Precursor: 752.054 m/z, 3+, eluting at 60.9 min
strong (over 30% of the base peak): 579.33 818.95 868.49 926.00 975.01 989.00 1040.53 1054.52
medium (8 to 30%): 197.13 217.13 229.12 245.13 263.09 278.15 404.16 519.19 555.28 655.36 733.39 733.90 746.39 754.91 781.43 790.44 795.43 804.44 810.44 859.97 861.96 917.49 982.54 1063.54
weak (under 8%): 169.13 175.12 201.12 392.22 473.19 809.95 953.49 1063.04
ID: C[Pyro-carbamidomethyl]FLDVGLARTTTGARVFGAMK
Posterior probability: 40%
Labelled peaks: internal LD-28 201.12, internal LD 229.12, a2 263.09, y2 278.15, b3 404.16, b4 519.19, y19(3+) 655.36, y14(2+) 733.90, y15-18(2+) 781.43, y15(2+) 790.44, y16-18(2+) 809.95, y16-17(2+) 810.44, y16(2+) 818.95, y17-17(2+) 859.97, y17(2+) 868.49, y18-17(2+) 917.49, y18(2+) 926.00, b18(2+) 953.49, y19(2+) 982.54, b19(2+) 989.00, b20(2+) 1054.52

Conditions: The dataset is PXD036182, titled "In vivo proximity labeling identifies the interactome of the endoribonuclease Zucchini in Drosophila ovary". Species sampled: Drosophila melanogaster. Sample conditions: material: ovary; genotype: transgenic Zucchini-TurboID; treatment: bait: Zucchini-TurboID; extract: streptavidin-enriched biotinylated peptides. The digest was prepared with trypsin. The measurements used Orbitrap Eclipse as the mass spectrometer and HCD for fragmentation.